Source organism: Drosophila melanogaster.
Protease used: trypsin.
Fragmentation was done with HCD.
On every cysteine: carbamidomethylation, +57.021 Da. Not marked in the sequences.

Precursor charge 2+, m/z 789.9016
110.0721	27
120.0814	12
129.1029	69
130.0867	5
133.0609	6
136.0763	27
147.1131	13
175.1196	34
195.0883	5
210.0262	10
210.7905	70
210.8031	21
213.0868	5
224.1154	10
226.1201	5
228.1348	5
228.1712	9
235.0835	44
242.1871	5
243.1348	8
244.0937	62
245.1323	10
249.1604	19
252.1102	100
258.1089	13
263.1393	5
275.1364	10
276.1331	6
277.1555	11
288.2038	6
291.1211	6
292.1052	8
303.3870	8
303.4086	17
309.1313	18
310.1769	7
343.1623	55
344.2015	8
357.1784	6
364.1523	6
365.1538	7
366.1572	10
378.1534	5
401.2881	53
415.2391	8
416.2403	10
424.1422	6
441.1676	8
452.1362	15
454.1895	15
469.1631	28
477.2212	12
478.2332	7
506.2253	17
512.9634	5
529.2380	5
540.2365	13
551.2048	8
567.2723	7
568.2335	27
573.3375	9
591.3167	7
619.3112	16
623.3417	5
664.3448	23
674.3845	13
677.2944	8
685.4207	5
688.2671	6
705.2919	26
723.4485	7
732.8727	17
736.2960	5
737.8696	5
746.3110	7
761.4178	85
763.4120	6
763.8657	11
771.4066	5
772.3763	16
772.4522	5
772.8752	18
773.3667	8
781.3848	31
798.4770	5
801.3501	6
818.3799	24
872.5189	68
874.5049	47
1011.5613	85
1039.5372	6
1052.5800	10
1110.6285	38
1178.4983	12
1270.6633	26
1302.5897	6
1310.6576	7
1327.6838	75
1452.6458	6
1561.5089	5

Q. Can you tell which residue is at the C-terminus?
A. Arginine (R)

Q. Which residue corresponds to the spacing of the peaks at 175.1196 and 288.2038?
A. Subtraction gives 113.0842, which matches the residue mass of leucine or isoleucine (L/I) (113.0841).

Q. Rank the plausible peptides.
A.
* NHGCVHISTGDILR	90%

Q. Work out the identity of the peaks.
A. b2 (252.1102), y7 (761.4178), y9 (1011.5613), y12 (1327.6838), y3 (401.2881), y8 (874.5049), b2-NH3 (235.0835), y10 (1110.6285), y1 (175.1196), p-NH3++ (781.3848), b4 (469.1631), b5 (568.2335), imm(H) (110.0721), b6 (705.2919), y11 (1270.6633), b7 (818.3799), y12++ (664.3448), b3 (309.1313), y13++ (732.8727), b4-NH3 (452.1362), int HGCV (454.1895), y6 (674.3845), a5 (540.2365), b11 (1178.4983), a2 (224.1154), y5 (573.3375), a4 (441.1676), a6 (677.2944), b3-NH3 (292.1052), b5-NH3 (551.2048), y12-NH3 (1310.6576), b7-NH3 (801.3501), b6-NH3 (688.2671), y2 (288.2038), b3-H2O (291.1211), int HG (195.0883)

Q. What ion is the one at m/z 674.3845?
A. m/z 674.3845 represents y6, namely the last 6 residues (TGDILR), charge 1+.

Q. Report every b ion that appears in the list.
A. b2, b3, b4, b5, b6, b7 and b11.

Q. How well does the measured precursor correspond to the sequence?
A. The expected m/z is 789.8939, making the error +9.7 ppm.

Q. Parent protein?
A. GTP:AMP phosphotransferase, mitochondrial (Ak3, Q9VGU6), residues 28 to 41.